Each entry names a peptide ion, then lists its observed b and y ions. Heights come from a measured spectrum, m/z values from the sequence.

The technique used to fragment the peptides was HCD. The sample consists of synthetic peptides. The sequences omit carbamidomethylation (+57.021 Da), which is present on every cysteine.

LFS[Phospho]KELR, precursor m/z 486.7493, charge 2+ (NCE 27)
175.1190 31 y(1)
261.1598 41 b(2)
288.2030 100 y(2)
356.6731 39 y(5) 2+
417.2456 55 y(3)
428.1581 13 b(3)
430.2073 30 y(6) 2+
545.3406 48 y(4)
556.2531 6 b(4)
685.2957 19 b(5)
712.3389 65 y(5)
798.3798 4 b(6)
859.4073 11 y(6)

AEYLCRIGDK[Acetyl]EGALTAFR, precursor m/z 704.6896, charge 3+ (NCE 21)
175.1190 2 y(1)
201.0870 24 b(2)
304.1818 1 y(5) 2+
322.1874 4 y(2)
364.1503 21 b(3)
393.2245 10 y(3)
397.1867 3 b(6) 2+
432.7323 1 y(8) 2+
477.2344 9 b(4)
482.2395 1 b(8) 2+
494.2722 29 y(4)
517.7851 9 y(9) 2+
539.7529 3 b(9) 2+
575.2986 6 y(10) 2+
603.8093 12 y(11) 2+
607.3562 28 y(5)
624.8057 20 b(10) 2+
637.2650 2 b(5)
660.3513 8 y(12) 2+
678.3933 11 y(6)
689.3270 45 b(11) 2+
717.8377 19 b(12) 2+
735.4148 55 y(7)
738.4019 19 y(13) 2+
753.3563 36 b(13) 2+
793.3661 7 b(6)
809.8983 17 b(14) 2+
818.4172 83 y(14) 2+
860.4222 9 b(15) 2+
864.4574 17 y(8)
874.9592 59 y(15) 2+
906.4502 15 b(7)
956.4909 100 y(16) 2+
963.4717 5 b(8)
969.4749 1 b(17) 2+
1021.0122 1 y(17) 2+
1034.5629 3 y(9)
1078.4987 6 b(9)
1149.5898 3 y(10)
1206.6113 4 y(11)
1248.6041 2 b(10)

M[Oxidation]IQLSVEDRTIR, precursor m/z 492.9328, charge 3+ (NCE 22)
261.1267 11 b(2)
273.1795 2 y(4) 2+
330.6930 4 y(5) 2+
389.1853 7 b(3)
395.2143 2 y(6) 2+
444.7485 5 y(7) 2+
488.2645 29 y(8) 2+
502.2694 2 b(4)
544.8066 35 y(9) 2+
608.8359 100 y(10) 2+
665.3779 13 y(11) 2+

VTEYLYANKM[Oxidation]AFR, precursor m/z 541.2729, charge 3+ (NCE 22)
201.1234 20 b(2)
330.1660 1 b(3)
391.7025 1 y(6) 2+
427.2211 2 y(7) 2+
493.2293 1 b(4)
508.7527 10 y(8) 2+
540.2599 1 y(4)
565.2948 10 y(9) 2+
606.3134 1 b(5)
646.8264 31 y(10) 2+
711.3477 100 y(11) 2+
761.8716 71 y(12) 2+
853.4349 1 y(7)

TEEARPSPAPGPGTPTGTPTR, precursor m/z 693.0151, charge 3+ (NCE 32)
175.1190 3 y(1)
231.0975 10 b(2)
360.1401 2 b(3)
365.1981 20 y(7) 2+
373.2194 8 y(3)
386.1852 2 b(7) 2+
415.7220 3 y(8) 2+
434.7116 2 b(8) 2+
470.2302 5 b(9) 2+
474.2671 2 y(4)
492.7591 20 y(10) 2+
518.7565 2 b(10) 2+
521.2698 4 y(11) 2+
531.2885 11 y(5)
547.2673 4 b(11) 2+
569.7962 47 y(12) 2+
587.2784 9 b(5)
595.7936 1 b(12) 2+
624.3044 2 b(13) 2+
632.3362 12 y(6)
674.8282 3 b(14) 2+
729.3890 100 y(7)
771.3632 10 b(7)
823.9341 2 y(17) 2+
830.4366 7 y(8)
859.4526 5 y(18) 2+
868.4159 1 b(8)
887.4581 12 y(9)
923.9739 14 y(19) 2+
939.4531 97 b(9)
984.5109 17 y(10)
1041.5323 16 y(11)
1093.5272 26 b(11)
1138.5851 12 y(12)
1247.6014 2 b(13)
1348.6492 5 b(14)

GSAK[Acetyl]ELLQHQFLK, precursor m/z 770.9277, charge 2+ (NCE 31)
145.0608 2 b(2)
147.1128 39 y(1)
216.0979 5 b(3)
260.1969 29 y(2)
386.2034 33 b(4)
407.2653 32 y(3)
503.7694 1 b(9) 2+
515.2460 20 b(5)
535.3239 33 y(4)
567.7988 7 b(10) 2+
578.3297 3 y(9) 2+
628.3301 18 b(6)
641.3329 5 b(11) 2+
663.3824 49 y(10) 2+
672.3828 78 y(5)
698.9010 35 y(11) 2+
741.4141 18 b(7)
742.4170 9 y(12) 2+
800.4413 59 y(6)
869.4727 6 b(8)
913.5254 91 y(7)
1006.5316 14 b(9)
1026.6095 87 y(8)
1134.5902 21 b(10)
1155.6521 100 y(9)
1281.6586 25 b(11)
1325.7576 17 y(10)
1394.7427 16 b(12)
1396.7947 3 y(11)

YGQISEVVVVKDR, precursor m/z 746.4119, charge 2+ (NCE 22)
175.1190 21 y(1)
221.0921 4 b(2)
290.1459 11 y(2)
349.1506 82 b(3)
418.2408 31 y(3)
462.2347 31 b(4)
515.7982 6 y(9) 2+
517.3093 30 y(4)
549.2667 11 b(5)
572.3402 15 y(10) 2+
616.3777 32 y(5)
636.3695 34 y(11) 2+
664.8802 33 y(12) 2+
678.3093 11 b(6)
715.4461 40 y(6)
777.3777 16 b(7)
814.5145 35 y(7)
876.4462 13 b(8)
943.5571 30 y(8)
975.5146 11 b(9)
1030.5891 100 y(9)
1074.5830 7 b(10)
1143.6732 35 y(10)
1317.7048 13 b(12)

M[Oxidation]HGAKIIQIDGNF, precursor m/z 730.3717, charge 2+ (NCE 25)
166.0863 9 y(1)
280.1292 23 y(2)
285.1016 45 b(2)
337.1506 9 y(3)
342.1230 9 b(3)
413.1602 9 b(4)
448.2446 14 b(8) 2+
452.1776 18 y(4)
504.7866 36 b(9) 2+
541.2551 9 b(5)
562.3000 64 b(10) 2+
565.2617 18 y(5)
590.8108 18 b(11) 2+
647.8323 100 b(12) 2+
654.3392 18 b(6)
693.3203 23 y(6)
767.4233 41 b(7)
806.4043 5 y(7)
895.4818 36 b(8)
1008.5659 36 b(9)
1123.5929 14 b(10)
1175.6418 23 y(11)
1180.6143 14 b(11)

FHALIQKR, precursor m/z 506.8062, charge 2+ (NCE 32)
175.1190 19 y(1)
285.1346 69 b(2)
303.2139 2 y(2)
356.1717 21 b(3)
364.7425 1 y(6) 2+
431.2725 6 y(3)
433.2720 56 y(7) 2+
469.2558 4 b(4)
544.3566 14 y(4)
582.3398 2 b(5)
657.4406 27 y(5)
728.4777 100 y(6)
865.5366 1 y(7)

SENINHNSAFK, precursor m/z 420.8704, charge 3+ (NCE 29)
147.1128 67 y(1)
183.1128 13 y(3) 2+
217.0819 100 b(2)
294.1812 52 y(2)
331.1248 15 b(3)
352.1797 28 y(6) 2+
365.2183 4 y(3)
409.2012 74 y(7) 2+
452.2504 20 y(4)
465.7432 24 y(8) 2+
522.7647 93 y(9) 2+
566.2933 50 y(5)
587.2860 17 y(10) 2+
703.3522 46 y(6)
817.3951 98 y(7)